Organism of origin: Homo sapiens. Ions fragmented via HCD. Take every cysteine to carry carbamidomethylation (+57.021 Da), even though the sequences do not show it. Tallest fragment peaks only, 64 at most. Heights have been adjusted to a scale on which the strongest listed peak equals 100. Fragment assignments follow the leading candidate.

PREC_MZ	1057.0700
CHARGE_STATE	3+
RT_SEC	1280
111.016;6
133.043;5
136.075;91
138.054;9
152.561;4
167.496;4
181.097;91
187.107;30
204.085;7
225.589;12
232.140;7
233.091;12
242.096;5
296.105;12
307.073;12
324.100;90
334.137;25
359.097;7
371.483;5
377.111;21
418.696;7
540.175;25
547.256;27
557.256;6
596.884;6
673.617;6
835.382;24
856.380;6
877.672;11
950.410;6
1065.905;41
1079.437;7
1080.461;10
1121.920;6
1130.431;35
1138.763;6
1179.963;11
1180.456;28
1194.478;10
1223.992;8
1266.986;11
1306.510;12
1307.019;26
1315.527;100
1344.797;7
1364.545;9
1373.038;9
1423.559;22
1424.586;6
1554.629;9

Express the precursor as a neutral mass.
Computed: 3168.188 Da. Method: (m/z − 1.00728) × 3.

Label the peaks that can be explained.
y2 +GR at 232.140, y5 +SNN at 547.256, y7 +CK at 835.382, y8 +D at 950.410, y10 +DE at 1194.478, y13 +CSI at 1554.629, y18(2+) at 1065.905, y19(2+) +E at 1130.431, y20(2+) +V at 1179.963, y22(2+) +SS at 1266.986, y23(2+) +P at 1315.527, y24(2+) +D at 1373.038, y25(2+) +T at 1423.559, b2 +YC at 324.100, b4 +TD at 540.175, y19-NH3(2+) at 1121.920, y23-H2O(2+) at 1306.510, y23-NH3(2+) at 1307.019, a2 at 296.105, int. SV at 187.107, int. CTD at 377.111, int. PSSVEG at 557.256, immonium C(cam) at 133.043, immonium Y at 136.075, y20(2+) isotope at 1180.456

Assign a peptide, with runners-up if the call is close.
YCTDPSSVEGTCEECSIDEDCKSNNGR [firm]

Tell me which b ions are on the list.
b2 and b4.

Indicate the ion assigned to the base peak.
What appears at m/z 1315.527 is y23(2+), namely the last 23 residues (PSSVEGTCEECSIDEDCKSNNGR), charge 2+.